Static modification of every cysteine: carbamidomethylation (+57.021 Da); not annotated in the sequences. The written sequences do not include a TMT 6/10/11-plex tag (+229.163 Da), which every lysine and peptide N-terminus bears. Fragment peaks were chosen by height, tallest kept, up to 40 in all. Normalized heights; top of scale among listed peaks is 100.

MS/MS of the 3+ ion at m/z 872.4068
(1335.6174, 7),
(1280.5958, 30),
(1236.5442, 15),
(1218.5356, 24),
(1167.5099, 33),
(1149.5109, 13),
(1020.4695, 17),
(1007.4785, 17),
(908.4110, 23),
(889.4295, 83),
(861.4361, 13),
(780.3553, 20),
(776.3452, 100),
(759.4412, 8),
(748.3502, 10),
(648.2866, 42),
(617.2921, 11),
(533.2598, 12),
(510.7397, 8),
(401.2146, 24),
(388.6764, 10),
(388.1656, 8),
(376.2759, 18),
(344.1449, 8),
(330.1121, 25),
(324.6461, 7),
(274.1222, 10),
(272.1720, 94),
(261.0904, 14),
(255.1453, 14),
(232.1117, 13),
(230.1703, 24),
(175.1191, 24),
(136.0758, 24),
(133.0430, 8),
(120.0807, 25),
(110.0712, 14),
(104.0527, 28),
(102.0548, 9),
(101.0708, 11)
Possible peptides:
- GDMDQIMESVLCVQYTDEPR, 0.99
Molecular formula: C106[13C]4H176N27[15N]O39S3
Monoisotopic mass: 2614.1916 Da
Precursor mass error: +2.7 ppm
Share of listed intensity explained: 85%
Bond coverage: 16 of 19
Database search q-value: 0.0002
Protein match: DnaJ heat shock protein family (Hsp40) member C9 (Dnajc9, A0ABK0KXH0)
Location: 139-158
Protein's organism: Rattus norvegicus
Neutral mass: 2614.199 Da
Order taken from the database: G1-M3, T16-D17
Peak assignments:
(1335.6174, 7) "b10+",
(1280.5958, 30) "y10+",
(1236.5442, 15) "b9+",
(1218.5356, 24) "b9-H2O+",
(1167.5099, 33) "y9+",
(1149.5109, 13) "b8+",
(1020.4695, 17) "b7+",
(1007.4785, 17) "y8+",
(908.4110, 23) "y7+",
(889.4295, 83) "b6+",
(861.4361, 13) "a6+",
(780.3553, 20) "y6+",
(776.3452, 100) "b5+",
(759.4412, 8) "unknown",
(748.3502, 10) "a5+",
(648.2866, 42) "b4+",
(617.2921, 11) "y5+",
(533.2598, 12) "b3+",
(510.7397, 8) "unknown",
(401.2146, 24) "y3+",
(388.6764, 10) "unknown",
(388.1656, 8) "internal-CVQ",
(376.2759, 18) "unknown",
(344.1449, 8) "unknown",
(330.1121, 25) "unknown",
(324.6461, 7) "unknown",
(274.1222, 10) "internal-LC",
(272.1720, 94) "y2+",
(261.0904, 14) "internal-ME",
(255.1453, 14) "y2-NH3+",
(232.1117, 13) "unknown",
(230.1703, 24) "tag ion",
(175.1191, 24) "y1+",
(136.0758, 24) "Y immonium",
(133.0430, 8) "C(cam) immonium",
(120.0807, 25) "unknown",
(110.0712, 14) "unknown",
(104.0527, 28) "M immonium",
(102.0548, 9) "E immonium",
(101.0708, 11) "Q immonium"

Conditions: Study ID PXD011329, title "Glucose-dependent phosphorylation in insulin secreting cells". The sample was taken from Rattus norvegicus. Experimental condition: strain: INS-1E; material: cell lysate; medium: Krebs-Ringer bicarbonate HEPES buffer; extract: TiO2 phosphopeptide-enriched; multiplexed conditions: high glucose 16.7 mM and low glucose 2.5 mM at 5, 30 and 60 min. The proteins underwent trypsin digestion. Data acquired on LTQ Orbitrap Elite.